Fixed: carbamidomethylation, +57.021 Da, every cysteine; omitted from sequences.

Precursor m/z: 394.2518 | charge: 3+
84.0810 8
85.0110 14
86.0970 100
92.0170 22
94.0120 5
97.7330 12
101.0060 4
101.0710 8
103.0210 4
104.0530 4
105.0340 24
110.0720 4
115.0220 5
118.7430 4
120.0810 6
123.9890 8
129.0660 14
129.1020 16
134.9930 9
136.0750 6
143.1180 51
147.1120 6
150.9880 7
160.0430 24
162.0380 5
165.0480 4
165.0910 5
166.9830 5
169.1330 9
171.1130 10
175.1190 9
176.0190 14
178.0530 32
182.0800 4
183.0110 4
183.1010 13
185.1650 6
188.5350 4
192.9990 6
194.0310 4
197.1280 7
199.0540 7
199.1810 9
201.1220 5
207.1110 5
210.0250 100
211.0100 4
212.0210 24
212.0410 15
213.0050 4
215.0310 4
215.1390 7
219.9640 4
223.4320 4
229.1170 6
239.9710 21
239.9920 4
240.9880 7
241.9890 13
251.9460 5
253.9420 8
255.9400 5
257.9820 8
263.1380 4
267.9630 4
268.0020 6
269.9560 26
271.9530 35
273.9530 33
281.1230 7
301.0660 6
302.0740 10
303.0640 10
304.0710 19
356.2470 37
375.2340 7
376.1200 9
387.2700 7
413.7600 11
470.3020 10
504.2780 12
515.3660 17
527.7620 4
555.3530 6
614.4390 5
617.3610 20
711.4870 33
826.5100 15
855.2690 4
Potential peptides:
#1 AGIIDPVKVIR, probability 99%
Mods: none | Monoisotopic mass: 1179.7339 Da | Intensity explained: 25% | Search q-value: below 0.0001 | Precursor neutral mass: 1179.734 Da | Residues whose order the peaks leave open: V9-I10
What each peak is: 86.0970 (L/I immonium); 356.2470 (y6++); 711.4870 (y6); 515.3660 (y4); 826.5100 (y7); 129.0660 (b2); 413.7600 (y7++); 470.3020 (y8++); 175.1190 (y1); 84.0810 (K-NH3 immonium); 101.0710 (a2); 387.2700 (y3); 555.3530 (y10++); 614.4390 (y5)

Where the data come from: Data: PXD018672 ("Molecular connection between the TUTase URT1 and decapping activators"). Source species: Arabidopsis thaliana. Arabidopsis plants expressing tagged URT1 or a mutant form (m1URT1) were used for immunoprecipitation with formaldehyde crosslinking, followed by LC-MS/MS to find URT1 interacting proteins. Tagged-URT1 pull-downs were compared with control pull-downs from Col-0 or GFP-only plants. Enzyme used for proteolysis: trypsin.